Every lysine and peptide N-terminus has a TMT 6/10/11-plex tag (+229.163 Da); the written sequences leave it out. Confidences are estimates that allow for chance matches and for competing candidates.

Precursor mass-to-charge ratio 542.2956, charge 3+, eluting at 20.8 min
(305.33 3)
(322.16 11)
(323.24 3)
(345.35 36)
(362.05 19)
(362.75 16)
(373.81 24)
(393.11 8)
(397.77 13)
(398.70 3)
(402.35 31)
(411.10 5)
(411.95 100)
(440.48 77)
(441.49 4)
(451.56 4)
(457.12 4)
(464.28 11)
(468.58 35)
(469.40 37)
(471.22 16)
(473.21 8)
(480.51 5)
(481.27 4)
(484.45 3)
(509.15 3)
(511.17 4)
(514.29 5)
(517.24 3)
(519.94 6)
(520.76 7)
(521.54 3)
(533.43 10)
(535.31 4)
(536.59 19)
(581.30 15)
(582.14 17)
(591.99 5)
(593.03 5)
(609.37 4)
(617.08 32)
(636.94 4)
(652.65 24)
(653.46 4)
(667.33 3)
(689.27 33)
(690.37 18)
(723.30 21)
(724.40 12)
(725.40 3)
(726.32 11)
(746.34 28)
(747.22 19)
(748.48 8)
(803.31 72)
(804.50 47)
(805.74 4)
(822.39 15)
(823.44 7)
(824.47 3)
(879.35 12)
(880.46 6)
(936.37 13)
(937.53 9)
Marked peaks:
322.16	y2 +FR
393.11	y3 +A
464.28	y4 +A
689.27	y7 +PGA
345.35	y7^2
746.34	y8 +G
373.81	y8^2
803.31	y9 +G
402.35	y9^2
451.56	y10^2 +V
609.37	b5
723.30	b7 +GG
822.39	b8 +V
411.95	b8^2
879.35	b9 +G
440.48	b9^2
936.37	b10 +G
468.58	b10^2
617.08	b14^2
652.65	b15^2 +A
726.32	b16^2 +F
581.30	b13^2 or a5
690.37	y7 isotope
724.40	b7 isotope
804.50	y9 isotope
823.44	b8 isotope
880.46	b9 isotope
937.53	b10 isotope
Putative peptide: GPGPAGGVGGPGAAAFR
Confidence in the match: very strong
Modifications: only the fixed ones
Formula: C69[13C]4H114N21[15N]O20
Precursor mass error: -2.1 ppm
Share of listed intensity explained: 72%
Bonds covered: 9 of 16
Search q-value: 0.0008
Protein's organism: Homo sapiens
Order not fixed by the main ion series: G1-A5, P11-A13

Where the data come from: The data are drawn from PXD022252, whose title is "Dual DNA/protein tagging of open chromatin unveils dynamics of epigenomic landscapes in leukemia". Source species: Homo sapiens. The enzyme used for digestion was trypsin. The instrument in this experiment was LTQ Orbitrap; ions were fragmented by CID. Fragment tolerance: 0.5 m/z.